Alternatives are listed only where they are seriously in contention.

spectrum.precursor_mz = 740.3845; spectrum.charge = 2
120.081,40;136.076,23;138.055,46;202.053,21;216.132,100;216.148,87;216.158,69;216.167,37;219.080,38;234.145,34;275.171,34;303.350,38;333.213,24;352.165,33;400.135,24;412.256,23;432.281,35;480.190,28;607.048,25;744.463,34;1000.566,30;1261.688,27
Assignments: 234.145 (y2+); 333.213 (y3+); 432.281 (y4+); 744.463 (y8+); 1000.566 (y11+); 1261.688 (y13+); 219.080 (b2+); 480.190 (b4+); 216.132 (y2-H2O+); 120.081 (imm F)
Interpretation: AM[Oxidation]NFANAAAAVVVSK, good
PTMs: oxidation on M2; Monoisotopic mass: 1478.7551 Da; Precursor mass error: -0.5 ppm; Matched intensity: 46%; Cleavages seen: 6 of 14; Protein: Bifunctional protein HldE (hldE, B9L6V2); Termini: one end was not made by the enzyme; Residues the ladder does not order: A1-M2, N3-F4, A5-A7, A8-V11, S14-K15

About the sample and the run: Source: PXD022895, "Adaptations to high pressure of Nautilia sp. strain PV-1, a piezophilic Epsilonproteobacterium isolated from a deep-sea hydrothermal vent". The sample derives from Nautilia sp. PV-1. Recorded for this sample: strain: PV-1; material: cells; genome: NZ_CP026530. Protein digestion was performed with trypsin. Measurements were performed with Q Exactive HF as the instrument.